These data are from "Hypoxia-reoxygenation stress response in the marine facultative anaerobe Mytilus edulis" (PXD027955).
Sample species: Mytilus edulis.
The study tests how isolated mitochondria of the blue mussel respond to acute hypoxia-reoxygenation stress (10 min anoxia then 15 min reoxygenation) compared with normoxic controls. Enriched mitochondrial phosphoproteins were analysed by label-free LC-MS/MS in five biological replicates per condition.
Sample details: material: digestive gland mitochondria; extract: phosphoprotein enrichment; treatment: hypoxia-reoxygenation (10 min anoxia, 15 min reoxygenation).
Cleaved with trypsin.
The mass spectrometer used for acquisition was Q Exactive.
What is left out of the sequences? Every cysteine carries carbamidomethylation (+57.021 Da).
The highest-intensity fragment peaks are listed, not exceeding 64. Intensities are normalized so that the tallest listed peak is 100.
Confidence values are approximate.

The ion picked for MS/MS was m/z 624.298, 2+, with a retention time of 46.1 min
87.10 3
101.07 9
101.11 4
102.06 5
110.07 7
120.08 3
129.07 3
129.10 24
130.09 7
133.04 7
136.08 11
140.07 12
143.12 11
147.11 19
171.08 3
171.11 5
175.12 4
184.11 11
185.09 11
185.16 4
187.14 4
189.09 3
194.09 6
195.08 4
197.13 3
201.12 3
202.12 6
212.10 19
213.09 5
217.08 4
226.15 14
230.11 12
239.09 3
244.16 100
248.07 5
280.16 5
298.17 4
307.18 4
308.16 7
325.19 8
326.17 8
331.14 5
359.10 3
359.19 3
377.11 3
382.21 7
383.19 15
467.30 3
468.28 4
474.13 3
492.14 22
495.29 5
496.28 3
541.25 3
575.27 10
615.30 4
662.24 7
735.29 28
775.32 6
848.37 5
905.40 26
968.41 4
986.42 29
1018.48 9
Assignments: y1 (147.11); y2 (244.16); y3 (359.19); y5 (575.27); y6 (735.29); y7 (848.37); y8 (905.40); y9 (1018.48); b2 (230.11); y1-H2O (129.10); y1-NH3 (130.09); y2-H2O (226.15); b2-H2O (212.10); b2-NH3 (213.09); b3-H2O (325.19); b3-NH3 (326.17); b4-H2O (382.21); b4-NH3 (383.19); b5-H2O (495.29); b5-NH3 (496.28); b9-H2O (986.42); a1 (101.07); a2 (202.12); parent-H2O++ (615.30); int(IG-CO) (143.12); int(IG) (171.11); int(SE-CO) (189.09); int(SE) (217.08); int(CS) (248.07); int(GIC) (331.14); int(CSE-H2O) (359.10); int(CSE) (377.11); int(CSED) (492.14); K immonium (101.11); E immonium (102.06); C(cam) immonium (133.04)
Candidates:
  QTIGICSEDPK	99%
Mods: only the fixed ones
Chemical formula: C51H86N14O20S
Calculated mass: 1246.5864 Da
Intensity explained: 76%
Backbone bonds with an ion: 8 of 10
Protein match: P2RX4 (MEDL_50704, A0A8S3U425)
Protein positions: 114-124
Protein's organism: Mytilus edulis
Residues whose order the peaks leave open: Q1-T2, S7-E8